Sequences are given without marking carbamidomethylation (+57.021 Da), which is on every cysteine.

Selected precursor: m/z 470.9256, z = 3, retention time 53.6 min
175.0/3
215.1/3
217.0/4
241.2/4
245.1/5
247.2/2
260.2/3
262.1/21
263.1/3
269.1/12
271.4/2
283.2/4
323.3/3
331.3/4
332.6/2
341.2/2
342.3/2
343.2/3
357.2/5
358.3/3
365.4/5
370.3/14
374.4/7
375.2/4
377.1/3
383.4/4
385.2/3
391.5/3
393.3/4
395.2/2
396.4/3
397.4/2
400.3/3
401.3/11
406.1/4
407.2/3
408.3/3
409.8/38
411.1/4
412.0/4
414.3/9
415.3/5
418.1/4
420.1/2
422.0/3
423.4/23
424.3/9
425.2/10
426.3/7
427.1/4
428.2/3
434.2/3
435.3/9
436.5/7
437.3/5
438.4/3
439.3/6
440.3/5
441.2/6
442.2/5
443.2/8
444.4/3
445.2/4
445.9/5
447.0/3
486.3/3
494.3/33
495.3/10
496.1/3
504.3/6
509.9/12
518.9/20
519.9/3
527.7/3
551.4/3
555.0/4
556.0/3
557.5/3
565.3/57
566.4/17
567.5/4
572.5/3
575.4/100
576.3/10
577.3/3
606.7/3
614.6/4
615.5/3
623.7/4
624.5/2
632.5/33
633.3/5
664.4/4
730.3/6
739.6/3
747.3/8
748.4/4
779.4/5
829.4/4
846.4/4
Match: FNIEKDVAAYIK - 99%
Modifications: none | Theoretical neutral mass: 1409.7555 Da | Precursor error: -0.4 ppm | Explained intensity: 49% | Backbone bonds with an ion: 10 of 11 | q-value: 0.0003 | Organism: Trypanosoma cruzi
Annotated peaks:
y2: 260.2
b2: 262.1
y3: 423.4
y3 iso1: 424.3
y4: 494.3
y4 iso1: 495.3
b4: 504.3
y9-H2O++: 509.9
y9++: 518.9
y5: 565.3
y5 iso1: 566.4
y10++: 575.4
y11++: 632.5
y6: 664.4
b6: 747.3
b6 iso1: 748.4
y7: 779.4
b7: 846.4

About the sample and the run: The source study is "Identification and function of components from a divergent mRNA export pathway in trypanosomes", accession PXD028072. Sample organism: Trypanosoma cruzi Dm28c. Conditions of this sample: strain: Dm28c; treatment: pull-down bait TcSub2. Proteolysis: trypsin. The data come from LTQ Orbitrap XL ETD. Low-resolution MS/MS; allow 0.5 m/z on fragment masses.